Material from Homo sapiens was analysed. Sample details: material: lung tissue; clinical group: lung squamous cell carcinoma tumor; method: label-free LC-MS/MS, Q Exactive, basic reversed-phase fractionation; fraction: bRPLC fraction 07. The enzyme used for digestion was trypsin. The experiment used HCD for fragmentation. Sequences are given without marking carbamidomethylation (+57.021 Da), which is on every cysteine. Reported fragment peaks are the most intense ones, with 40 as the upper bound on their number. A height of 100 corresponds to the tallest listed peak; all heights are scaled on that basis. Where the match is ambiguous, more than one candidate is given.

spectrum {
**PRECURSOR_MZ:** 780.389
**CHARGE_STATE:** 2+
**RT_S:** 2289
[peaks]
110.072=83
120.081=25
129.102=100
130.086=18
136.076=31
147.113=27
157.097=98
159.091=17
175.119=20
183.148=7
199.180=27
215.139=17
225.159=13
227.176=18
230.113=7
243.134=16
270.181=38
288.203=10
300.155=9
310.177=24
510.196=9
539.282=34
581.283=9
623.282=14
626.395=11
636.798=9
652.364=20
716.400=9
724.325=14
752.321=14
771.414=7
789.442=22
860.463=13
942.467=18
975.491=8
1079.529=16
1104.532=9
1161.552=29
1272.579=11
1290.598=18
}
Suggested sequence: (carb)-LLEGEDAHLTQYK (99%)
Modifications: carbamylation on the N-terminus
Formula: C68H106N18O24
Monoisotopic mass: 1558.7627 Da
Taxon: Homo sapiens
Precursor neutral mass: 1558.763 Da
Annotated peaks: 147.113 y1 | 310.177 y2 | 539.282 y4 | 652.364 y5 | 860.463 y7 | 975.491 y8 | 1104.532 y9 | 1161.552 y10 | 581.283 y10++ | 1290.598 y11 | 157.097 b1 | 270.181 b2 | 130.086 y1-NH3 | 771.414 y6-H2O | 1272.579 y11-H2O | 636.798 y11-H2O++ | 129.102 a1 | 215.139 int(LT) | 230.113 int(TQ) | 243.134 int(LE) | 300.155 int(LEG) | 110.072 imm. H | 136.076 imm. Y